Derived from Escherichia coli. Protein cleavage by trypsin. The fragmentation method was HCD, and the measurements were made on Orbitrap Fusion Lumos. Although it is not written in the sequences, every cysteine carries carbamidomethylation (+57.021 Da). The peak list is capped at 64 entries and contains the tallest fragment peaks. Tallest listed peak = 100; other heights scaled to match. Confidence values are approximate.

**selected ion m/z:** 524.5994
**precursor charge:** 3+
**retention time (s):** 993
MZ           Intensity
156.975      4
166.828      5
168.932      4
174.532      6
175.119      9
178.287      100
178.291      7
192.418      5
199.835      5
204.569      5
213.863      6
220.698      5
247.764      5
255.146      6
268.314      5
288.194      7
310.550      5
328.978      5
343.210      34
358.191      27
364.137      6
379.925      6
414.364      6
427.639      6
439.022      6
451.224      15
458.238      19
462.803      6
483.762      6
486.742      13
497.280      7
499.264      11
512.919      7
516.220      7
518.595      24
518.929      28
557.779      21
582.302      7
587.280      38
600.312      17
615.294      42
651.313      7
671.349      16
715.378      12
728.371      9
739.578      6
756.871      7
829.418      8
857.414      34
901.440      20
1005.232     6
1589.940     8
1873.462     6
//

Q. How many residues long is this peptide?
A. 15 residues in total.

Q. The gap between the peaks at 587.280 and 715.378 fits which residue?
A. A difference of 128.098 is observed; it matches lysine (K), residue mass 128.095.

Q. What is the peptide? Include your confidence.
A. REAAATAGEKEDAPR, confident, 99%

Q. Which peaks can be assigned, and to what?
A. {"y1": 175.119, "y2-NH3": 255.146, "y3": 343.210, "y6^2": 358.191, "y8^2": 451.224, "y4": 458.238, "y9^2": 486.742, "b5": 499.264, "precursor-H2O^3": 518.595, "precursor-NH3^3": 518.929, "b11^2": 557.779, "b6-H2O": 582.302, "y5": 587.280, "b6": 600.312, "b12^2": 615.294, "b7": 671.349, "y6": 715.378, "b8": 728.371, "a9": 829.418, "b9": 857.414, "y8": 901.440}

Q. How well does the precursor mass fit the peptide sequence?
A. That is an error of +4.1 ppm, since the calculated m/z is 524.5973.

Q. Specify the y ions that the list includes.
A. y1, y3, y4, y5, y6, y8 and y9.

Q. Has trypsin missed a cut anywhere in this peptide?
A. Missed cleavage count: 2; located after R1 and K10.

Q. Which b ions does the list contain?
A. b5, b6, b7, b8, b9, b11 and b12.